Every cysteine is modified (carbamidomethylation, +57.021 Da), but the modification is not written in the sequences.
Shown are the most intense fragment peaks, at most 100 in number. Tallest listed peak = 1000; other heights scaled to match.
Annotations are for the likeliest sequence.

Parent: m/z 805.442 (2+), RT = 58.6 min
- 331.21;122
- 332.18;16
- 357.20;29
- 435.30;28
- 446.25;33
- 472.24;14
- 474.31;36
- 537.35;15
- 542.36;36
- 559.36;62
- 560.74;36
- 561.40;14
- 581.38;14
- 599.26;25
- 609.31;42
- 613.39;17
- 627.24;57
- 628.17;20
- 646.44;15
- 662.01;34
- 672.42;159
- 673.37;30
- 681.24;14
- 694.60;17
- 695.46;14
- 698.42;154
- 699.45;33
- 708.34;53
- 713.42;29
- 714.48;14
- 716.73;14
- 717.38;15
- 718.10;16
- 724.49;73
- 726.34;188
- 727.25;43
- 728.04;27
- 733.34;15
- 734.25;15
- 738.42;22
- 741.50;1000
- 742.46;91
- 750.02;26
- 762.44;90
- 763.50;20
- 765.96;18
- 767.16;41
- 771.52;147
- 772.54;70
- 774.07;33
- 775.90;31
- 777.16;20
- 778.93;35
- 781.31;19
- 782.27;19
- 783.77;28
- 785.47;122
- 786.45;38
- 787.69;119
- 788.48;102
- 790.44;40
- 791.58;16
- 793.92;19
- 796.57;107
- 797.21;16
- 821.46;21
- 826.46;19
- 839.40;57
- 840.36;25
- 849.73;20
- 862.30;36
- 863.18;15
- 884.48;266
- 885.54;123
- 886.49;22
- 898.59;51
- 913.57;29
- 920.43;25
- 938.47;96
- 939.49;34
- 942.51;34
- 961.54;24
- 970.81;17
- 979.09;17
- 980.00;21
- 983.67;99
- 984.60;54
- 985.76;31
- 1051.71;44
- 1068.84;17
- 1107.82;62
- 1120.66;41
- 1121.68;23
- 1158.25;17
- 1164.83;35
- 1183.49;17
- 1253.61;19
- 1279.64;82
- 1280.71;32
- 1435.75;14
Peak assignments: 331.21 -> y3, 357.20 -> b4-H2O, 446.25 -> y4, 542.36 -> y5-NH3, 559.36 -> y5, 599.26 -> a6, 609.31 -> b6-H2O, 627.24 -> b6, 628.17 -> b6 isotope, 662.01 -> y12++, 672.42 -> y6, 673.37 -> y6 isotope, 698.42 -> a7, 708.34 -> b7-H2O, 726.34 -> b7, 727.25 -> b7 isotope, 771.52 -> y7, 772.54 -> y7 isotope, 796.57 -> precursor-H2O++, 821.46 -> b8-H2O, 839.40 -> b8, 840.36 -> b8 isotope, 884.48 -> y8, 885.54 -> y8 isotope, 920.43 -> b9-H2O, 938.47 -> b9, 939.49 -> b9 isotope, 983.67 -> y9, 984.60 -> y9 isotope, 1120.66 -> y10, 1121.68 -> y10 isotope, 1279.64 -> b12, 1280.71 -> b12 isotope, 1435.75 -> b14
Possible identities: {"GTESDHVLVLIDGVR": "99%"}
Mods: none | Calculated mass: 1608.8471 Da | Bond coverage: 10 of 14 | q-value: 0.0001 | Measured neutral mass: 1608.869 Da

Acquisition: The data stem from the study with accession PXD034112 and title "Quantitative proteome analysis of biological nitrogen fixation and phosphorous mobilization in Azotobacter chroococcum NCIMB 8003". Sample conditions: organism: Azotobacter chroococcum; strain: NCIMB 8003; material: cells. The sample was digested using trypsin. Fragmentation by CID; spectra measured on Orbitrap Fusion. MS2 resolution: low (0.5 m/z tolerance).